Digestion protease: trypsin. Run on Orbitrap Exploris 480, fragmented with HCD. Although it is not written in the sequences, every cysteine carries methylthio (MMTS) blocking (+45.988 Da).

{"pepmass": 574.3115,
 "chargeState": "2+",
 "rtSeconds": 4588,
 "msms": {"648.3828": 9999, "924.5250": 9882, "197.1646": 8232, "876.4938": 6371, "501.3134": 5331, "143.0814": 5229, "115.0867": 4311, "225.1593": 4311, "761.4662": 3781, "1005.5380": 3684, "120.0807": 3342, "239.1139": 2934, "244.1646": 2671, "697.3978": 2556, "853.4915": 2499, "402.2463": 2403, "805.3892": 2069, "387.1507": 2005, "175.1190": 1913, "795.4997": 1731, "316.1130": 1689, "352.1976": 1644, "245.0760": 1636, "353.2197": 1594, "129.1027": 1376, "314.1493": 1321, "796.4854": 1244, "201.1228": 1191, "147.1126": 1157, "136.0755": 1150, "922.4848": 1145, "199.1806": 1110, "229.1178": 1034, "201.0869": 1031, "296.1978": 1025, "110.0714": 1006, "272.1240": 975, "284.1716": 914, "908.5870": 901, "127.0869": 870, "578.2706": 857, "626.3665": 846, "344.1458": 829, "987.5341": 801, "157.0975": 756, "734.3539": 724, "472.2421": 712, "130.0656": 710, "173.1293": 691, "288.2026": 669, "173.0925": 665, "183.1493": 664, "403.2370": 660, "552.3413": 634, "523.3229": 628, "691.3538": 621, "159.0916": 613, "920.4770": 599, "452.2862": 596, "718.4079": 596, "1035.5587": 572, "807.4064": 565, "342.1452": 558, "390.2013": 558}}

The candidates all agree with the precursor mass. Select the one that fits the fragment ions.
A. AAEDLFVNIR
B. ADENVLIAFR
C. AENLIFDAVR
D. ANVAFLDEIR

A (AAEDLFVNIR).

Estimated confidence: 0.99
What each peak is:
648.3828,y5
876.4938,y7
501.3134,y4
143.0814,b2
115.0867,a2
761.4662,y6
1005.5380,y8
120.0807,Imm-F
402.2463,y3
387.1507,b4
175.1190,y1
316.1130,internal AED
245.0760,internal ED
201.1228,internal DL-CO
229.1178,internal DL
201.0869,internal AE
272.1240,b3
987.5341,y8-H2O
288.2026,y2
173.0925,internal AE-CO